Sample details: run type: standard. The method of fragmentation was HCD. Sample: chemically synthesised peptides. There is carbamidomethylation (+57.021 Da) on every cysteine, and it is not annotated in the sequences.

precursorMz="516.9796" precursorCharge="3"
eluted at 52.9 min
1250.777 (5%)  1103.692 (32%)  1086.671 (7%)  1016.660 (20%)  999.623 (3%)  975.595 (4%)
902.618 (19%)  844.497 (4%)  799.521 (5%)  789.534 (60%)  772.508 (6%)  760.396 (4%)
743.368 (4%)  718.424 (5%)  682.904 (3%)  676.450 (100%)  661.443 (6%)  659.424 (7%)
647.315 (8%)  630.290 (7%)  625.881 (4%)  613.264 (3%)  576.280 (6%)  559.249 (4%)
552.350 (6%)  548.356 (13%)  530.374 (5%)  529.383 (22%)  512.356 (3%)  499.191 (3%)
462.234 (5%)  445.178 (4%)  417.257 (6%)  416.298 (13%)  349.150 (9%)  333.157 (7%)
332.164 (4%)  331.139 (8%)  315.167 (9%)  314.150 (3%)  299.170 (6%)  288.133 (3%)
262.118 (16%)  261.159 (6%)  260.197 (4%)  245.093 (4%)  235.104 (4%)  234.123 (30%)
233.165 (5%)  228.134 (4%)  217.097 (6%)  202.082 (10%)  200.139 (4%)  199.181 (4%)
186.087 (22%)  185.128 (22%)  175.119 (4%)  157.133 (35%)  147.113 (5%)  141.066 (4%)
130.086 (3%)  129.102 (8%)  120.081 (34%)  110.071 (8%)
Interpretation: IANFSNLIFLRLK
Chance of being right: 99%
Not ruled out: nothing close
Elemental formula: C74H121N19O17 | Calculated mass: 1547.9188 Da | Precursor error: -1.2 ppm | Intensity explained: 83% | Bond coverage: 12 of 12 | Neutral mass: 1547.917 Da | Order not shown by the fragments: none
Marked peaks:
y1 147.113
y2 260.197
y3 416.298
y4 529.383
y5 676.450
y6 789.534
y7 902.618
y8 1016.660
y9 1103.692
y9²⁺ 552.350
y10²⁺ 625.881
y11²⁺ 682.904
y12²⁺ 718.424
b2 185.128
b3 299.170
b6 647.315
b7 760.396
y1-H2O 129.102
y1-NH3 130.086
y3-NH3²⁺ 200.139
y4-NH3 512.356
y5-NH3 659.424
y6-NH3 772.508
y9-NH3 1086.671
b6-NH3 630.290
b7-NH3 743.368
a2 157.133
internal-AN 186.087
internal-SN 202.082
internal-NL 228.134
internal-IF-CO 233.165
internal-NF-CO 234.123
internal-IF 261.159
internal-NF 262.118
internal-SNL 315.167
internal-NFS-H2O 331.139
internal-ANF 333.157
internal-NFS 349.150
internal-FSNL 462.234
Imm-F 120.081